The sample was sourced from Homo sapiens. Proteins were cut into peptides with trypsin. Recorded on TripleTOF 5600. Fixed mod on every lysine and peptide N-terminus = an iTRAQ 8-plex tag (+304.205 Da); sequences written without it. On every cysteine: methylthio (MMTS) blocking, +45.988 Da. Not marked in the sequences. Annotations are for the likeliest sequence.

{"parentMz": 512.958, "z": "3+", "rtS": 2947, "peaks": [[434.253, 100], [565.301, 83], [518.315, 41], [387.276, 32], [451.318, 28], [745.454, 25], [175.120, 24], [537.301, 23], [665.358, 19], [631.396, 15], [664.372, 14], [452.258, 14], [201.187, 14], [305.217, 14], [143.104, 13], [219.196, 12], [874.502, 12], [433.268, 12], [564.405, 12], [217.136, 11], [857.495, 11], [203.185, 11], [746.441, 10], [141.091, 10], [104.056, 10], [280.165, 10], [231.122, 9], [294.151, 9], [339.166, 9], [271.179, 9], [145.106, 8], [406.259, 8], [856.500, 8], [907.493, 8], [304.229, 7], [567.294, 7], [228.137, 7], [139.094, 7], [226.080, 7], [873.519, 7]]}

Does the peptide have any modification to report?
The answer is no.

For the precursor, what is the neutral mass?
It comes to 1535.852 Da, via (m/z − 1.00728) × 3.

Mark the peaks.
{"175.120": "y1 +R", "387.276": "y3 +VL", "518.315": "y4 +M", "631.396": "y5 +L", "745.454": "y6 +N", "873.519": "y7 +Q", "434.253": "b1 +E", "565.301": "b2 +M", "664.372": "b3 +V", "271.179": "y2-NH3", "406.259": "a1", "537.301": "a2", "228.137": "int(VQ)", "104.056": "Imm-M", "305.217": "tag ion"}

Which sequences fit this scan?
EMVQNLMVLR, secure

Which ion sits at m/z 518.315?
m/z 518.315 is labelled y4, which refers to the last 4 residues (MVLR), charge 1+.

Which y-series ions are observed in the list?
y1, y3, y4, y5, y6 and y7.

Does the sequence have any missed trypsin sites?
None.

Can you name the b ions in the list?
b1, b2 and b3.